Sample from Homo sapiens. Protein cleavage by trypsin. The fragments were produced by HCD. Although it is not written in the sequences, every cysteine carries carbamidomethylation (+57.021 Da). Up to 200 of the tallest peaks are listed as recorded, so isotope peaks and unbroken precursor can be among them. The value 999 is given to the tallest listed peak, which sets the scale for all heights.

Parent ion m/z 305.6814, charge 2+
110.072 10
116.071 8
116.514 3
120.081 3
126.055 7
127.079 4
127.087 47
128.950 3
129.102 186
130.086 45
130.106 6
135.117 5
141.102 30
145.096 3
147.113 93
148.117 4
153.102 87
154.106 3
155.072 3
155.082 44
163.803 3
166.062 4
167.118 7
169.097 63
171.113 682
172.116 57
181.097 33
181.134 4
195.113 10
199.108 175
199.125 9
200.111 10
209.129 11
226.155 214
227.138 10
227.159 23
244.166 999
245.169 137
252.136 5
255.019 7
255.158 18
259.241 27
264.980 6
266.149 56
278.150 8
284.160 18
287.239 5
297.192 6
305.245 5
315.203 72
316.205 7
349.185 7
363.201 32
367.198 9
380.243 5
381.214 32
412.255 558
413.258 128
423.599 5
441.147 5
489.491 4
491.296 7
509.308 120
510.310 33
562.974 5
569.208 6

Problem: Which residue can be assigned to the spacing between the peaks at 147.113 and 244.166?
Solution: Difference 97.053, in line with proline (P) (residue mass 97.053).

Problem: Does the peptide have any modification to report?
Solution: No modification to report.

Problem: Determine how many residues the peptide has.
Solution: It has 6 residues.

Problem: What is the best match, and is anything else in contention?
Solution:
1) TPPAPK (99%)

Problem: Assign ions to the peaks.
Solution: 129.102 (y1-H2O); 130.086 (y1-NH3); 130.106 (y1-H2O isotope); 141.102 (internal PA-CO); 147.113 (y1); 148.117 (y1 isotope); 167.118 (internal PP-CO); 169.097 (internal PA); 171.113 (a2); 172.116 (a2 isotope); 181.097 (b2-H2O); 195.113 (internal PP); 199.108 (b2); 200.111 (b2 isotope); 226.155 (y2-H2O); 227.138 (y2-NH3); 227.159 (y2-H2O isotope); 244.166 (y2); 245.169 (y2 isotope); 255.158 (y5++); 266.149 (internal PPA); 278.150 (b3-H2O); 297.192 (y3-H2O); 315.203 (y3); 316.205 (y3 isotope); 349.185 (b4-H2O); 363.201 (internal PPAP); 367.198 (b4); 412.255 (y4); 413.258 (y4 isotope); 509.308 (y5); 510.310 (y5 isotope)

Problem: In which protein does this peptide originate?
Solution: Microtubule-associated protein tau (MAPT, P10636), residues 492 to 497 (other genes whose proteins hold it: 1).